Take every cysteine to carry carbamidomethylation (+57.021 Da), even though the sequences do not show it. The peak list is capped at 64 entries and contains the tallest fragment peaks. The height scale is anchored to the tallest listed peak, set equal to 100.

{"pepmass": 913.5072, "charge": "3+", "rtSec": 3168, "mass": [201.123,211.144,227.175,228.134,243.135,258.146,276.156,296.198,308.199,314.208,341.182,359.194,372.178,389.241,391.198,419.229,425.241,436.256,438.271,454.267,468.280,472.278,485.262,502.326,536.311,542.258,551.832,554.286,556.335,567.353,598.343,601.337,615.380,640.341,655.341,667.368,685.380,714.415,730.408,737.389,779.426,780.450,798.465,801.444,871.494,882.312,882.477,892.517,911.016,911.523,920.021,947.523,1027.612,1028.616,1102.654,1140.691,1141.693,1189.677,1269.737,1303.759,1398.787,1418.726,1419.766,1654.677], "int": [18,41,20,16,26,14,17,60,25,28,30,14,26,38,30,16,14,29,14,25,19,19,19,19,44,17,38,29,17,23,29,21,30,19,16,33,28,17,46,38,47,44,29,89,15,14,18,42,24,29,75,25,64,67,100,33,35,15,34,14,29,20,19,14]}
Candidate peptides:
#1 GTVTLLWEPPLIDGGSPIINYIIEK | firm
PTMs: none | Theoretical neutral mass: 2737.4942 Da | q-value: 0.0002 | Measured neutral mass: 2737.500 Da | Residues whose order the peaks leave open: G1-V3, L6-E8, P10-G15, P17-I18, N20-Y21, E24-K25
Annotated peaks: y2 (276.16); y3 (389.24); y4 (502.33); y6 (779.43); y7 (892.52); y9 (1102.65); y9(2+) (551.83); y10 (1189.68); y16(2+) (871.49); y17(2+) (920.02); b3 (258.15); b4 (359.19); b5 (472.28); y17-18(2+) (911.02); b4-18 (341.18); b5-18 (454.27); b6-18 (567.35); b8-18 (882.48); int(PPL) (308.20); int(INY) (391.20); int(PIIN) (438.27); int(PPLID) (536.31); int(PIINY) (601.34); y17-18(2+) M+1 (911.52)
Another precursor seems to contribute: LSLLEELILADNQLLK (2+, m/z 913.04): b2 (201.12); b3 (314.21); b5 (556.34); b6 (685.38); y6 (730.41); b7 (798.47); y7 (801.44); y9 (1027.61); y12 (1398.79)

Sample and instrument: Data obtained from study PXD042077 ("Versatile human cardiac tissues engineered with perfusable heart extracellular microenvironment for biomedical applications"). Derived from Sus scrofa domesticus. Experimental condition: material: decellularized heart extracellular matrix hydrogel. Peptides were produced with trypsin as the protease. Acquisition details: instrument Q Exactive HF, fragmentation HCD.